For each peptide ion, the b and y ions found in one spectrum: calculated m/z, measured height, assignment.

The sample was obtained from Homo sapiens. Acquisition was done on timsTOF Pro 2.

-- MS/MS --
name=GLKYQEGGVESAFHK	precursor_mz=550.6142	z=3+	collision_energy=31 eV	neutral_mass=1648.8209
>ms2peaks
284.172;200 [y2] 295.158;263 [y5²⁺] 295.668;131 [b5²⁺] 299.208;226 [b3] 359.680;95 [y6²⁺]
360.190;109 [b6²⁺] 388.701;207 [b7²⁺] 409.214;177 [y7²⁺] 417.211;168 [b8²⁺] 431.240;333 [y3]
437.725;147 [y8²⁺] 462.271;146 [b4] 466.235;295 [y9²⁺] 466.745;128 [b9²⁺] 502.277;287 [y4]
530.757;147 [y10²⁺] 531.267;131 [b10²⁺] 574.783;146 [b11²⁺] 589.309;934 [y5] 590.330;217 [b5]
594.786;274 [y11²⁺] 676.318;73 [y12²⁺] 718.352;999 [y6] 719.372;216 [b6] 740.365;265 [y13²⁺]
776.394;171 [b7] 817.420;280 [y7] 833.415;503 [b8] 874.442;179 [y8] 931.463;49 [y9]
932.484;183 [b9] 1060.506;112 [y10] 1061.526;79 [b10] 1148.558;116 [b11] 1188.564;67 [y11]
1219.595;115 [b12] 1351.628;70 [y12] 1366.664;37 [b13]

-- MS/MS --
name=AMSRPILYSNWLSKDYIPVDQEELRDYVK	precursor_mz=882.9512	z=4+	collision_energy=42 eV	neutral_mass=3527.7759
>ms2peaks
290.117;238 [b3] 397.232;266 [y6²⁺] 409.245;286 [y3] 446.218;153 [b4] 461.753;266 [y7²⁺]
510.271;269 [b9²⁺] 524.271;136 [y4] 526.275;320 [y8²⁺] 567.292;187 [b10²⁺] 590.304;167 [y9²⁺]
647.817;622 [y10²⁺] 656.355;93 [b6] 660.332;390 [b11²⁺] 680.373;167 [y5] 716.874;65 [b12²⁺]
745.878;127 [y12²⁺] 760.390;207 [b13²⁺] 769.439;195 [b7] 793.457;184 [y6] 802.420;164 [y13²⁺]
824.437;187 [b14²⁺] 881.951;136 [b15²⁺] 883.952;999 [y14²⁺] 922.499;91 [y7] 932.502;25 [b8]
941.465;178 [y15²⁺] 963.483;175 [b16²⁺] 1005.513;161 [y16²⁺] 1019.534;192 [b9] 1020.025;147 [b17²⁺]
1049.029;433 [y17²⁺] 1051.542;156 [y8] 1105.571;153 [y18²⁺] 1118.085;229 [b19²⁺] 1133.577;93 [b10]
1175.599;255 [b20²⁺] 1179.600;25 [y9] 1198.610;85 [y19²⁺] 1294.627;82 [y10] 1319.656;102 [b11]
1432.741;130 [b12] 1490.749;108 [y12] 1519.773;119 [b13]

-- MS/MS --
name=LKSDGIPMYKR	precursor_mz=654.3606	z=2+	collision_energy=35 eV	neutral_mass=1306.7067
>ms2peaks
466.277;525 [y3] 501.267;500 [b5] 597.318;999 [y4] 614.351;715 [b6] 694.370;904 [y5]
807.455;439 [y6] 979.503;241 [y8] 1066.535;474 [y9] 1194.630;293 [y10]

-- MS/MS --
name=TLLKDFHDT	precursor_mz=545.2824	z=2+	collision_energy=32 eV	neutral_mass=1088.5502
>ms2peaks
372.151;999 [y3] 519.220;585 [y4] 634.247;707 [y5] 762.342;816 [y6] 855.472;670 [b7]
875.426;621 [y7] 988.510;512 [y8]

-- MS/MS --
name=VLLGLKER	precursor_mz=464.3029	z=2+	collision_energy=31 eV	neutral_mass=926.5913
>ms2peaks
213.160;192 [b2] 304.162;139 [y2] 326.244;142 [b3] 432.257;275 [y3] 545.341;112 [y4]
602.362;703 [y5] 715.446;999 [y6] 753.487;118 [b7] 828.530;157 [y7]